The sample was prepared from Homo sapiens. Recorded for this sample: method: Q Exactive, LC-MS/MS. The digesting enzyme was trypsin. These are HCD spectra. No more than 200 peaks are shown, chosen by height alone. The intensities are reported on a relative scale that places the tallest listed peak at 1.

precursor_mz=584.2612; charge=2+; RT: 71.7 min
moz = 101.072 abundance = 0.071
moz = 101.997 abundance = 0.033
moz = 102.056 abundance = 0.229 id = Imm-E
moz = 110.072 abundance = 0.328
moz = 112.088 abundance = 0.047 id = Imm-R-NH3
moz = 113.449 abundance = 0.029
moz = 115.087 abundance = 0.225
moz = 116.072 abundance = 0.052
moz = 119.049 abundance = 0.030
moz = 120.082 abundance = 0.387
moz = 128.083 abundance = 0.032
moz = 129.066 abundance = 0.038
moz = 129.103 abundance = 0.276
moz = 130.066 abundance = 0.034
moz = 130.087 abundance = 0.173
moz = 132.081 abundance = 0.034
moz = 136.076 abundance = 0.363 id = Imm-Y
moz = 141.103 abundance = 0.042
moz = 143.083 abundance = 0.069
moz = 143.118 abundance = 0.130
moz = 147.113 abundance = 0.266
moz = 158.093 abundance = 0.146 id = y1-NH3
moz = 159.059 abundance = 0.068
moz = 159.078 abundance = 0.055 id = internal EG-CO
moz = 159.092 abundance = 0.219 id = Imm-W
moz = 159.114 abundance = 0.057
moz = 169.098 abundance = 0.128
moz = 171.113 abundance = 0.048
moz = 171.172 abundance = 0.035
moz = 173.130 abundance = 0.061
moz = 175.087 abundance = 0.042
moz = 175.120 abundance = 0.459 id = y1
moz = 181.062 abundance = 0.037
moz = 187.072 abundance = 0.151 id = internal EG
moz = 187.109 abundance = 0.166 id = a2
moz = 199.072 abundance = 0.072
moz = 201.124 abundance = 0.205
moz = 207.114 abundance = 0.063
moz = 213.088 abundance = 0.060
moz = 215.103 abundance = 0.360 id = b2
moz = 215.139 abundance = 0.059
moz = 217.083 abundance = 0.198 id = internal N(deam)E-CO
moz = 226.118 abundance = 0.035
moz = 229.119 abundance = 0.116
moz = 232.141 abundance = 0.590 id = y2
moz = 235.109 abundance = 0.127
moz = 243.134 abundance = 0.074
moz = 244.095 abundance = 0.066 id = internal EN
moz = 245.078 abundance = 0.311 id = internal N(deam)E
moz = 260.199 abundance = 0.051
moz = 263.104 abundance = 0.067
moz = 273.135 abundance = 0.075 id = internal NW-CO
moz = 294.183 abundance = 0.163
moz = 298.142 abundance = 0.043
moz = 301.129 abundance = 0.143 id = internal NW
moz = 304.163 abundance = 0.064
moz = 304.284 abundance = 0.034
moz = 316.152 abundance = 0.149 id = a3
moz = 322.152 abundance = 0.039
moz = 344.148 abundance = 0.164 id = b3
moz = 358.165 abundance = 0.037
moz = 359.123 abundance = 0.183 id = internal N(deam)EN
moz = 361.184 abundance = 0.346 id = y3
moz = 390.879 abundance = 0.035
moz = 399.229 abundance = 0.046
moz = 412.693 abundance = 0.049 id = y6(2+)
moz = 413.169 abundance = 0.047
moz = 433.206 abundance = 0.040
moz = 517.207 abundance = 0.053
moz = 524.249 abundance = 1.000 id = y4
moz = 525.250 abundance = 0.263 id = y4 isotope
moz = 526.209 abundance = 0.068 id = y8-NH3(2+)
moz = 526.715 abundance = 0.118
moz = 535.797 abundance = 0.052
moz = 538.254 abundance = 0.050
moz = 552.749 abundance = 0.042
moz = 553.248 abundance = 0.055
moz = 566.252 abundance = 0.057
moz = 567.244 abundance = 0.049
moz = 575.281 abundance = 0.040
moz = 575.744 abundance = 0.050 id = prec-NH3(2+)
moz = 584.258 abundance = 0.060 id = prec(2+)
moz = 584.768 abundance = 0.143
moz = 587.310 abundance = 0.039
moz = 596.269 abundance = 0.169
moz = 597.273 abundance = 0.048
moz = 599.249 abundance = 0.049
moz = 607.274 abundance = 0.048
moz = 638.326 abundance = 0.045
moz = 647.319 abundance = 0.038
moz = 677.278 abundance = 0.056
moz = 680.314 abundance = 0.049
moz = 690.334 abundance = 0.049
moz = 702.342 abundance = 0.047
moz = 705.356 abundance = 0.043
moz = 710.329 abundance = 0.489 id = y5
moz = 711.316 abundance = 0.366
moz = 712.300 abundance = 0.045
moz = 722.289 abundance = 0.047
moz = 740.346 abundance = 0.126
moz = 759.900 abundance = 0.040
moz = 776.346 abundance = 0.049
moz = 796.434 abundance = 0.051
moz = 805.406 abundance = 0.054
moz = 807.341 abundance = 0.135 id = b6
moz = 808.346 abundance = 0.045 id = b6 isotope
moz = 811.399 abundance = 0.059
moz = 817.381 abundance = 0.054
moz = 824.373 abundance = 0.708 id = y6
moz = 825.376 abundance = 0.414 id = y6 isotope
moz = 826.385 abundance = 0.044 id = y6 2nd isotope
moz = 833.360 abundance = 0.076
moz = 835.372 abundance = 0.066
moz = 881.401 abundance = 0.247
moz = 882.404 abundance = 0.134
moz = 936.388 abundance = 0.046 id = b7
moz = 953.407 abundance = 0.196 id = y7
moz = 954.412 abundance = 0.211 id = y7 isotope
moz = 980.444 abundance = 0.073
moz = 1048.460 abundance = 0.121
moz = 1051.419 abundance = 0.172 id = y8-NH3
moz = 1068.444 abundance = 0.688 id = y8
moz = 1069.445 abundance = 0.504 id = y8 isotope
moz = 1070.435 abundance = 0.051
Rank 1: VN(deam)ENWYEGR - 99%
Modified residues: deamidation on N2; Elemental formula: C51H70N14O18; Calculated mass: 1166.4993 Da; Bonds covered: 8 of 8; From protein: Vinexin (SORBS3, O60504); Residues: 487-495; Residues the ladder does not order: none